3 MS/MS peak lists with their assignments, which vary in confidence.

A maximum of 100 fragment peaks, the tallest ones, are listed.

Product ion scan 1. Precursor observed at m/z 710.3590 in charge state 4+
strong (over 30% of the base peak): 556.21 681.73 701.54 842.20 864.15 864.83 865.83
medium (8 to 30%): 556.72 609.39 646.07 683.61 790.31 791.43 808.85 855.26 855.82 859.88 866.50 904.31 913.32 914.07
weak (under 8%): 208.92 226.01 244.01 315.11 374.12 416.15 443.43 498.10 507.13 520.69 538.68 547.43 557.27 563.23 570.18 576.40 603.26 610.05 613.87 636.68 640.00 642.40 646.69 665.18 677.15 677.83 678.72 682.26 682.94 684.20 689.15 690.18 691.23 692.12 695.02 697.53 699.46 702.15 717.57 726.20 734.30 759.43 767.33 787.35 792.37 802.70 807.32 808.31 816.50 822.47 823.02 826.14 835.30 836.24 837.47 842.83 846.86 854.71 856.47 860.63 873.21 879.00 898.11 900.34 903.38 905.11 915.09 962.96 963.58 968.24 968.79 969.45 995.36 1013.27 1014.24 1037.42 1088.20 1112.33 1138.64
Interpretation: DKATFTCFVVGSDLKDAHLTWEVAGK
Estimated probability: 0.99
Mods: none | Precursor error: +0.4 ppm | Matched intensity: 45%
Peak assignments:
226.01: b2-18
374.12: y4
556.21: y10^2
609.39: y17^3
646.07: b18^3 or b6-18
683.61: b19^3
689.15: y6
690.18: y6 isotope
767.33: b7
790.31: y7
791.43: y7 isotope
835.30: y15^2
842.20: y23^3
859.88: y24-18^3
864.83: b16^2
865.83: y24^3
903.38: y8
904.31: y17-18^2
913.32: y17^2
962.96: y18^2
1013.27: b9
1014.24: b9 isotope

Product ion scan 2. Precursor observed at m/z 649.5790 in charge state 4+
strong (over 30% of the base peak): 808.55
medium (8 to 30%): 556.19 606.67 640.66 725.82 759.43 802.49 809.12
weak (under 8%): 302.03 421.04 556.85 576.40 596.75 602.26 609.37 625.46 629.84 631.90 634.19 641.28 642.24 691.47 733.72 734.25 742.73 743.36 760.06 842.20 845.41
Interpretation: ATFTCFVVGSDLKDAHLTWEVAGK
Estimated probability: 0.99
Mods: none | Precursor error: +1.1 ppm | Matched intensity: 56%
Peak assignments:
691.47: y19^3
759.43: y21^3
802.49: y22-18^3
808.55: y22^3
842.20: y23^3

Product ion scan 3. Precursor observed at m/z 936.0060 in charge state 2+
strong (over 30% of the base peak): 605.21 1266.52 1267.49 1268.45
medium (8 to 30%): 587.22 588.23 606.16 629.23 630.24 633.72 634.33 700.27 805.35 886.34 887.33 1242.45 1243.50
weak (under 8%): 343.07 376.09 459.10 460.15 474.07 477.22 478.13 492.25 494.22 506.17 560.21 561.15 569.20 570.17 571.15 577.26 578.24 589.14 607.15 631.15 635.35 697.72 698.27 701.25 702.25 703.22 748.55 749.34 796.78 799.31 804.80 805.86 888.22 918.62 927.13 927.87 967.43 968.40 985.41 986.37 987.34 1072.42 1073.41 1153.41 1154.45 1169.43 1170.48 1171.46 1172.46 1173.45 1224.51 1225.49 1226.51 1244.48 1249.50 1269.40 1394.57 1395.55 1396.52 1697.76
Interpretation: TSASLTIRPM(+15.99)PAHFIGR
Estimated probability: 0.35
Other candidates: VLDDKEERPSLRSQAK [0.15]
More than one peptide fits the precursor and some of the fragments.
Peak assignments (top candidate):
561.15: b6
629.23: y5
630.24: y5 isotope
700.27: y6
701.25: y6 isotope
1153.41: b11-18
1171.46: b11
1172.46: b11 isotope
1224.51: b12-18
1225.49: b12-17
1226.51: b12-17 isotope
1242.45: b12

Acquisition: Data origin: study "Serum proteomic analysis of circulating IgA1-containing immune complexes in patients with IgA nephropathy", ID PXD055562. Organism of origin: Homo sapiens. For digestion, trypsin was used. Tandem mass spectra were obtained on LTQ Orbitrap Velos. Expect fragment mass errors of up to 0.5 m/z.